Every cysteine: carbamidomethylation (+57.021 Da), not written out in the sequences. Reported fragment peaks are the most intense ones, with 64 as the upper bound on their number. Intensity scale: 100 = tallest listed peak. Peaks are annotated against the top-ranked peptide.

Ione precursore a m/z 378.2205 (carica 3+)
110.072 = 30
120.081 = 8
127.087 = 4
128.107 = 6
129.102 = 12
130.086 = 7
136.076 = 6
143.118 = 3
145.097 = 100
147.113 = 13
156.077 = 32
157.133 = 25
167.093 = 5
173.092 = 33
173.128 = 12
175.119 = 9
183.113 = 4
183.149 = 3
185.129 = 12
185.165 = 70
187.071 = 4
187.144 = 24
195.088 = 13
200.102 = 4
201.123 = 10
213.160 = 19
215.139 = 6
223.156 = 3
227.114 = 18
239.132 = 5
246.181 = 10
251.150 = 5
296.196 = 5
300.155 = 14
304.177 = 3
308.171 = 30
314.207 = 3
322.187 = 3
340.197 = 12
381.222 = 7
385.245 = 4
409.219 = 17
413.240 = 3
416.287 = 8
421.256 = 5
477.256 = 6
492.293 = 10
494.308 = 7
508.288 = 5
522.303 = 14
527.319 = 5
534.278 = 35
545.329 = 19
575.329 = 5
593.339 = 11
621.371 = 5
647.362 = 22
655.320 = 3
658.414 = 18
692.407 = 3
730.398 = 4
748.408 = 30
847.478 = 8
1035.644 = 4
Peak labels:
| m/z | ion |
|---|---|
| 156.077 | y1 |
| 227.114 | y2 |
| 340.197 | y3 |
| 477.256 | y4 |
| 239.132 | y4++ |
| 534.278 | y5 |
| 647.362 | y6 |
| 748.408 | y7 |
| 847.478 | y8 |
| 173.092 | b2 |
| 385.245 | b4 |
| 322.187 | y3-H2O |
| 730.398 | y7-H2O |
| 145.097 | a2 |
| 296.196 | int. IVT-H2O |
| 308.171 | int. LGH |
| 314.207 | int. IVT |
| 409.219 | int. TLGH |
| 421.256 | int. LGHI |
| 110.072 | immonium H |
Candidate sequences:
* TAIVTLGHIAH [99%]
PTMs: none; Monoisotopic mass: 1131.6400 Da; Mass error: -0.3 ppm; Explained intensity: 48%; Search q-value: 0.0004; Cleavage: one end was not made by the enzyme; Residues whose order the peaks leave open: T1-A2

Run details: Species listed for the study: Spodoptera frugiperda and Trichoplusia ni. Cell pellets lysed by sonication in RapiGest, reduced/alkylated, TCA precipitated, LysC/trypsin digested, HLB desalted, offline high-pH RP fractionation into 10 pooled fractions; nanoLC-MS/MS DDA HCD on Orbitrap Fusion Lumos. Protease for the digest: trypsin. Multiply charged fragments may be listed at their singly charged m/z, since the data were charge-deconvoluted.